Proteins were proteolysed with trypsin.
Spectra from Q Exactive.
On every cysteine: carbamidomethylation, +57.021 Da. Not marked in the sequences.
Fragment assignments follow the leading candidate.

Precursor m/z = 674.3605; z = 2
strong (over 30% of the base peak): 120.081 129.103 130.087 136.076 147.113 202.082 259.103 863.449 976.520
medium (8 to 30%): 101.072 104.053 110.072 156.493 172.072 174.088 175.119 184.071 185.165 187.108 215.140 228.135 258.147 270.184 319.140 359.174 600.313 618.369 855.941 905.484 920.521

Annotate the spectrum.
147.113  y1 +K
618.369  y5
863.449  y7 +NM
976.520  y8 +L
202.082  b2 +NS
259.103  b3 +G
129.103  y1-H2O
130.087  y1-NH3
184.071  b2-H2O
174.088  a2
228.135  internal LN
258.147  internal SGL
359.174  internal LNM
104.053  imm. M

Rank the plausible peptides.
  NSGLLNMLNLMK: 99%

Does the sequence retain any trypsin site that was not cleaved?
No site was missed.

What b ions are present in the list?
b2 and b3.

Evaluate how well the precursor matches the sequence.
Referenced to the computed m/z of 674.3598, the error is +1.1 ppm.

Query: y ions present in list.
y1, y5, y7 and y8.